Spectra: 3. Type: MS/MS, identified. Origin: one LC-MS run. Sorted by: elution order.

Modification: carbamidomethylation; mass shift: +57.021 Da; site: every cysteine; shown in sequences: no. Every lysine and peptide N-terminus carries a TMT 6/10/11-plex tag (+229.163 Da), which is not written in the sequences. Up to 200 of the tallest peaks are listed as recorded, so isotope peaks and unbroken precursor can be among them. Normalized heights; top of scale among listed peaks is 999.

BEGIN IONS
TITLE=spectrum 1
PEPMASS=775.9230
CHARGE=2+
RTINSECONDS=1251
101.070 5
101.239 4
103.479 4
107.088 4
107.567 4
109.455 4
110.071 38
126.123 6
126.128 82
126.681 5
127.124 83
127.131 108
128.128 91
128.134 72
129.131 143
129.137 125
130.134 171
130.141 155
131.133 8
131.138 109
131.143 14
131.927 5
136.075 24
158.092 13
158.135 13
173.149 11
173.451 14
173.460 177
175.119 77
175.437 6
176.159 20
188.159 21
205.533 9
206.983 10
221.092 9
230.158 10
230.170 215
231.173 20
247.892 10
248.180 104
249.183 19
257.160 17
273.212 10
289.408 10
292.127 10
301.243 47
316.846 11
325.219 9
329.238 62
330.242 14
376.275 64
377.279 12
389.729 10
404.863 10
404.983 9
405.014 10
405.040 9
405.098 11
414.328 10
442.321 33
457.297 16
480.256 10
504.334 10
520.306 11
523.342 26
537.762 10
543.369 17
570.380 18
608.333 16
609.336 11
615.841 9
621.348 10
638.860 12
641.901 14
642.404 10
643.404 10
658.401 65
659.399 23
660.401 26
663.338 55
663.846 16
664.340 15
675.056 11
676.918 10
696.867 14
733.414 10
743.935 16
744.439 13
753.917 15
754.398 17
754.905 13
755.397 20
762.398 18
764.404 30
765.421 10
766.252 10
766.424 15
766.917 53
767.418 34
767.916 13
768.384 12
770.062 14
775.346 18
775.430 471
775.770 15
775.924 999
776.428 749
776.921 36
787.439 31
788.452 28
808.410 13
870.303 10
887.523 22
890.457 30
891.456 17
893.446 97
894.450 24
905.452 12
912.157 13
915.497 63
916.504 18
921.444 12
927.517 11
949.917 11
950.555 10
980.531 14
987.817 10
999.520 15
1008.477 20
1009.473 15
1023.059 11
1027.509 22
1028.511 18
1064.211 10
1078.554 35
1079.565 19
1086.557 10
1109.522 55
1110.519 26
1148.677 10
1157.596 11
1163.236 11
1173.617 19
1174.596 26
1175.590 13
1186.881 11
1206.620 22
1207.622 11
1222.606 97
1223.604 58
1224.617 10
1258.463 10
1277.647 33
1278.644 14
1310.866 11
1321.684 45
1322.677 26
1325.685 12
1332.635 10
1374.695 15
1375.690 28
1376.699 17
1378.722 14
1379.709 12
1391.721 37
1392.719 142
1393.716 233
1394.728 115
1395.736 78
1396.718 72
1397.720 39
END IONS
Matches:
  VLTDEQYQAVR | very strong, 99%
Elemental formula: C65[13C]4H112N17[15N]O22; Theoretical neutral mass: 1549.8303 Da; Precursor error: +0.7 ppm; Matched intensity: 59%; Bond coverage: 10 of 10; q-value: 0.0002; From protein: Apoptosis-associated speck-like protein containing a CARD (PYCARD, Q9ULZ3); Protein positions: 140-150
Interpreted peaks: 175.119 (y1), 764.404 (y6), 893.446 (y7), 1008.477 (y8), 1109.522 (y9), 1222.606 (y10), 329.238 (b1), 442.321 (b2), 543.369 (b3), 658.401 (b4), 787.439 (b5), 915.497 (b6), 1078.554 (b7), 1206.620 (b8), 1277.647 (b9), 158.092 (y1-NH3), 257.160 (y2-NH3), 301.243 (a1), 414.328 (a2), 766.917 (parent-H2O^2), 775.924 (parent^2), 101.070 (imm. Q), 136.075 (imm. Y), 230.170 (intact tag), 126.123 (reporter), 126.128 (reporter), 127.124 (reporter), 127.131 (reporter), 128.128 (reporter), 128.134 (reporter), 129.131 (reporter), 129.137 (reporter), 130.134 (reporter), 130.141 (reporter), 131.133 (reporter), 131.138 (reporter), 131.143 (reporter), 231.173 (intact tag iso1), 330.242 (b1 iso1), 659.399 (b4 iso1), 767.418 (parent-H2O^2 iso1), 767.916 (parent-H2O^2 iso2), 776.428 (parent^2 iso1), 894.450 (y7 iso1), 916.504 (b6 iso1), 1009.473 (y8 iso1), 1079.565 (b7 iso1), 1110.519 (y9 iso1), 1207.622 (b8 iso1), 1223.604 (y10 iso1), 1224.617 (y10 iso2), 1278.644 (b9 iso1)

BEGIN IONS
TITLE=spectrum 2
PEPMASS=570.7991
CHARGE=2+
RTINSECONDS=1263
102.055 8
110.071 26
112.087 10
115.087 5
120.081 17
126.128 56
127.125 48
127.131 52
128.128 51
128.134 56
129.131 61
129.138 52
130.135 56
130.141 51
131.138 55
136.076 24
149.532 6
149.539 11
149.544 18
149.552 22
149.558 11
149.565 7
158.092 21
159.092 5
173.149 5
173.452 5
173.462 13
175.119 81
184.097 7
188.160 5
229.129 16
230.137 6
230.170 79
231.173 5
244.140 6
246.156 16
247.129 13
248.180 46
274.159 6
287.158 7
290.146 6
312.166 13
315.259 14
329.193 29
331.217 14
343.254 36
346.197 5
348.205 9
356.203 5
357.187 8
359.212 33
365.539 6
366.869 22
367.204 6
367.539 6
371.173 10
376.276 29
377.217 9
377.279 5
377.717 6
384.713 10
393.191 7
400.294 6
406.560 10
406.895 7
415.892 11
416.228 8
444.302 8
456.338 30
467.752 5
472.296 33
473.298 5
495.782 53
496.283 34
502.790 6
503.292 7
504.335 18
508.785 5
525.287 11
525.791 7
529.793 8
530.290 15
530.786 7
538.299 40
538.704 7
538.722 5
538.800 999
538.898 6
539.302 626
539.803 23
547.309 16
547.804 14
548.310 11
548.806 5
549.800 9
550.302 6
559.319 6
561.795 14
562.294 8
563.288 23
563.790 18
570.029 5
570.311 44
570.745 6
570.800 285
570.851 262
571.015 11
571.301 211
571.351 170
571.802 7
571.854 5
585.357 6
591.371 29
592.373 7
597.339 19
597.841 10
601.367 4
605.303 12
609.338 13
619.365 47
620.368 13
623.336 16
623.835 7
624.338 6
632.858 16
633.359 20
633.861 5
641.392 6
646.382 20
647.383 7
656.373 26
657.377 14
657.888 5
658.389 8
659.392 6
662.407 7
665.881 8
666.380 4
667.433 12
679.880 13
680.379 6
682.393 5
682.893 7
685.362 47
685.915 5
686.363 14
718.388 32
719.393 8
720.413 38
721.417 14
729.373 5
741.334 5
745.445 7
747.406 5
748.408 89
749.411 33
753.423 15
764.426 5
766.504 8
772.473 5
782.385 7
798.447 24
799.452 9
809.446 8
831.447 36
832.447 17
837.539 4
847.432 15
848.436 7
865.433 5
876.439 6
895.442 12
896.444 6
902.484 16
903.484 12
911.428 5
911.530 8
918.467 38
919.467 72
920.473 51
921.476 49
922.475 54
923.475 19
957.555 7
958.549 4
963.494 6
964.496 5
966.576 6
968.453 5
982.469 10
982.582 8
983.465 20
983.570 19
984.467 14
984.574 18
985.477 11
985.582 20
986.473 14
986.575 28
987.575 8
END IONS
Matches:
  ELFEM[Oxidation]AR | very strong, 99%
Elemental formula: C47[13C]4H82N11[15N]O15S; Theoretical neutral mass: 1139.5848 Da; Precursor error: -1.0 ppm; Matched intensity: 60%; Bond coverage: 6 of 6; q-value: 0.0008; From protein: 26S proteasome regulatory subunit 7 (PSMC2, P35998); Protein positions: 259-265
Interpreted peaks: 175.119 (y1), 246.156 (y2), 393.191 (y3), 782.385 (y6), 359.212 (b1), 472.296 (b2), 619.365 (b3), 748.408 (b4), 895.442 (b5), 158.092 (y1-NH3), 229.129 (y2-NH3), 329.193 (y3-CH4SO), 605.303 (y5-CH4SO), 718.388 (y6-CH4SO), 831.447 (b5-CH4SO), 902.484 (b6-CH4SO), 331.217 (a1), 444.302 (a2), 591.371 (a3), 720.413 (a4), 538.800 (parent-CH4SO^2), 561.795 (parent-H2O^2), 570.800 (parent^2), 102.055 (imm. E), 112.087 (imm. R-NH3), 120.081 (imm. F), 230.170 (intact tag), 126.128 (reporter), 127.125 (reporter), 127.131 (reporter), 128.128 (reporter), 128.134 (reporter), 129.131 (reporter), 129.138 (reporter), 130.135 (reporter), 130.141 (reporter), 131.138 (reporter), 231.173 (intact tag iso1), 473.298 (b2 iso1), 539.302 (parent-CH4SO^2 iso1), 539.803 (parent-CH4SO^2 iso2), 562.294 (parent-H2O^2 iso1), 571.301 (parent^2 iso1), 571.802 (parent^2 iso2), 592.373 (a3 iso1), 620.368 (b3 iso1), 719.393 (y6-CH4SO iso1), 721.417 (a4 iso1), 749.411 (b4 iso1), 832.447 (b5-CH4SO iso1), 896.444 (b5 iso1), 903.484 (b6-CH4SO iso1)

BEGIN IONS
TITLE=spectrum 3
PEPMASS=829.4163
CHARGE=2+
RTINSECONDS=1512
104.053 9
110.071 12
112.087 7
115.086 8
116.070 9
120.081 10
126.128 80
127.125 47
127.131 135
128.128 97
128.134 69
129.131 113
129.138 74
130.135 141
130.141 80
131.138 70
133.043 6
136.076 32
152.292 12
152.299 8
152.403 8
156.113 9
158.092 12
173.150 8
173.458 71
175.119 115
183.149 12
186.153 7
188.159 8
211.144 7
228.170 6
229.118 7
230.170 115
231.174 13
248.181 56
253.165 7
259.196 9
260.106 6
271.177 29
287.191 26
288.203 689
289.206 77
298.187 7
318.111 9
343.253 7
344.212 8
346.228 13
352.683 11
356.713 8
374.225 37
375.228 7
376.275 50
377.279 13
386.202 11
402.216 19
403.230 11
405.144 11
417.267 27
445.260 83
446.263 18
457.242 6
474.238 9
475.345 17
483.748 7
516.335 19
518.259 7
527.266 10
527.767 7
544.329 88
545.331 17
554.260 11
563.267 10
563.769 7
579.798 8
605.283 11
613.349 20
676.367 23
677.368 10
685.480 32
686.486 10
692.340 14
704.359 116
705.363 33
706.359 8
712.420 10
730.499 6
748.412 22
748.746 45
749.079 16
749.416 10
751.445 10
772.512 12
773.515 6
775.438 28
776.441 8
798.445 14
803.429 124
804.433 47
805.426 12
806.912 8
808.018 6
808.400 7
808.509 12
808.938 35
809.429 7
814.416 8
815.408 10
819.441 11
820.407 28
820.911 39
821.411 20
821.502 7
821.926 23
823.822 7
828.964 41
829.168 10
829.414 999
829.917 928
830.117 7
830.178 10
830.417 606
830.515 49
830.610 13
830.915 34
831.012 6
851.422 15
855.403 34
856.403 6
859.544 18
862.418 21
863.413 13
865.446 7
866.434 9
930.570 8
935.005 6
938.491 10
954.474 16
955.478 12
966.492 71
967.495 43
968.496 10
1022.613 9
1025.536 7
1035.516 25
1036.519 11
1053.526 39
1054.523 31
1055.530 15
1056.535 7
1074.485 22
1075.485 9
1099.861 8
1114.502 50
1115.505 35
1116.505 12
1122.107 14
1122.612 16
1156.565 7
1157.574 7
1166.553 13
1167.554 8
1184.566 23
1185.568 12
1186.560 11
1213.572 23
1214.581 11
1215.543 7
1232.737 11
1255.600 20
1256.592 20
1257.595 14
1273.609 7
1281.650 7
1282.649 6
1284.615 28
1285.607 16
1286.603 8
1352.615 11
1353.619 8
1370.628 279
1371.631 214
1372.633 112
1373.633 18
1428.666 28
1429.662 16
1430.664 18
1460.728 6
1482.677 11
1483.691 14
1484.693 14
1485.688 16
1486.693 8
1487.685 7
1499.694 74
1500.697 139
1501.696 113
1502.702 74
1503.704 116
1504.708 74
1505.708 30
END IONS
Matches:
  GSAVCVYSMADIR | very strong, 99%
Elemental formula: C67[13C]4H117N18[15N]O22S2; Theoretical neutral mass: 1656.8167 Da; Precursor error: +0.8 ppm; Matched intensity: 77%; Bond coverage: 12 of 12; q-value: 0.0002
Interpreted peaks: 175.119 (y1), 288.203 (y2), 403.230 (y3), 692.340 (y6), 855.403 (y7), 954.474 (y8), 1114.502 (y9), 1213.572 (y10), 1284.615 (y11), 287.191 (b1), 374.225 (b2), 445.260 (b3), 544.329 (b4), 704.359 (b5), 803.429 (b6), 966.492 (b7), 1053.526 (b8), 1184.566 (b9), 1255.600 (b10), 1370.628 (b11), 158.092 (y1-NH3), 271.177 (y2-NH3), 386.202 (y3-NH3), 457.242 (y4-NH3), 1035.516 (b8-H2O), 1166.553 (b9-H2O), 1352.615 (b11-H2O), 259.196 (a1), 346.228 (a2), 417.267 (a3), 516.335 (a4), 676.367 (a5), 775.438 (a6), 938.491 (a7), 1025.536 (a8), 1156.565 (a9), 820.407 (parent-H2O^2), 829.414 (parent^2), 229.118 (internal-DI), 260.106 (internal-VC), 318.111 (internal-MAD), 405.144 (internal-SMAD), 104.053 (imm. M), 112.087 (imm. R-NH3), 133.043 (imm. C(cam)), 136.076 (imm. Y), 230.170 (intact tag), 126.128 (reporter), 127.125 (reporter), 127.131 (reporter), 128.128 (reporter), 128.134 (reporter), 129.131 (reporter), 129.138 (reporter), 130.135 (reporter), 130.141 (reporter), 131.138 (reporter), 231.174 (intact tag iso1), 289.206 (y2 iso1), 375.228 (b2 iso1), 446.263 (b3 iso1), 545.331 (b4 iso1), 677.368 (a5 iso1), 705.363 (b5 iso1), 776.441 (a6 iso1), 804.433 (b6 iso1), 820.911 (parent-H2O^2 iso1), 821.411 (parent-H2O^2 iso2), 829.917 (parent^2 iso1), 830.417 (parent^2 iso2), 830.915 (parent^2 iso3), 856.403 (y7 iso1), 955.478 (y8 iso1), 967.495 (b7 iso1), 968.496 (b7 iso2), 1036.519 (b8-H2O iso1), 1054.523 (b8 iso1), 1055.530 (b8 iso2), 1056.535 (b8 iso3), 1115.505 (y9 iso1), 1116.505 (y9 iso2), 1157.574 (a9 iso1), 1167.554 (b9-H2O iso1), 1185.568 (b9 iso1), 1214.581 (y10 iso1), 1353.619 (b11-H2O iso1), 1371.631 (b11 iso1), 1372.633 (b11 iso2), 1373.633 (b11 iso3)

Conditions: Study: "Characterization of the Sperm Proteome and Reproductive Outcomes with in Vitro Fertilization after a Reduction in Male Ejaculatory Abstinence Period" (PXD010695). The sample comes from Homo sapiens. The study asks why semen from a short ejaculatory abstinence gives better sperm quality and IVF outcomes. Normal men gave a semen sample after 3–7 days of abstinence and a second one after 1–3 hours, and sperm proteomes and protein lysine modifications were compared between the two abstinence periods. Experimental condition: material: sperm from semen; clinical group: normal. Proteolysis was carried out with trypsin. Instrument: Orbitrap Fusion; fragmentation: HCD.